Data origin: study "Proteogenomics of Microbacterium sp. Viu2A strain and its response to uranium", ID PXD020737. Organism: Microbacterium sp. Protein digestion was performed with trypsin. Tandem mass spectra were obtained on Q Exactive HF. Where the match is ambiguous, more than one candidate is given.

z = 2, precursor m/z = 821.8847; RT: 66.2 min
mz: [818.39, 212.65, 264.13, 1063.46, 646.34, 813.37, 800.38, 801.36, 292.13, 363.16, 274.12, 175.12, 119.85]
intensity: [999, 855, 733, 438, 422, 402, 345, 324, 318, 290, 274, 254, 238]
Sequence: QYATVFDGDERWR
Conf.: 0.90
PTMs: none | Calculated monoisotopic mass: 1641.7536 Da | Precursor error: +0.8 ppm | Explained intensity: 81% | Measured neutral mass: 1641.755 Da | Residues whose order the peaks leave open: Q1-Y2, T4-D7, G8-D9, E10-W12
Assigned peaks:
- 175.12: y1
- 264.13: a2
- 274.12: b2-H2O
- 292.13: b2
- 363.16: b3
- 646.34: y4
- 800.38: y6-H2O
- 801.36: y6-NH3
- 813.37: precursor-NH3(2+)
- 818.39: y6
- 1063.46: y8-NH3